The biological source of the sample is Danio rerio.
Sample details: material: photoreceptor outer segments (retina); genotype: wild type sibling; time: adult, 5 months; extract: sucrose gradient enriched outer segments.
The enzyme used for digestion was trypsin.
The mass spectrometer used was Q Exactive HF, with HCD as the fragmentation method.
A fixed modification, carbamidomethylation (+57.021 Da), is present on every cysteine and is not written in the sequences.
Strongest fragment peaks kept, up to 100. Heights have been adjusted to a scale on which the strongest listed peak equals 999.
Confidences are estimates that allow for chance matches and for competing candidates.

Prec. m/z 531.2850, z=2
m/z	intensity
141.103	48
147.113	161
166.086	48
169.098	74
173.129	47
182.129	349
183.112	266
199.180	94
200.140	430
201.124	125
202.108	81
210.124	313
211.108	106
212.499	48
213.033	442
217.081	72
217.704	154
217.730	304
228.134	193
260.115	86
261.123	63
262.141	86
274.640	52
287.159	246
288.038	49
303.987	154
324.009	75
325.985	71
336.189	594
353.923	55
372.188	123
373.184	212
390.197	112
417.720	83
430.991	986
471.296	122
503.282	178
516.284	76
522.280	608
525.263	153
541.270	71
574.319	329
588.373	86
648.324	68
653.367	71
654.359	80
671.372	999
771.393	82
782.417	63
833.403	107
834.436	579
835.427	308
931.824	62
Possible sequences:
1) QVYPALQDK (near certain)
Mods: none | Formula: C48H76N12O15 | Share of listed intensity explained: 54% | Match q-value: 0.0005 | Residues the ladder does not order: Q1-V2
Labelled peaks:
int. PA-CO	141.103
y1	147.113
int. PA	169.098
a2	200.140
b2-H2O	210.124
b2-NH3	211.108
b2	228.134
int. YP	261.123
y2	262.141
y6++	336.189
y3-H2O	372.188
b3-H2O	373.184
y3	390.197
y7++	417.720
y4	503.282
precursor-H2O++	522.280
int. PALQD	525.263
y5	574.319
y6-H2O	653.367
b6-H2O	654.359
y6	671.372
b7-H2O	782.417
y7	834.436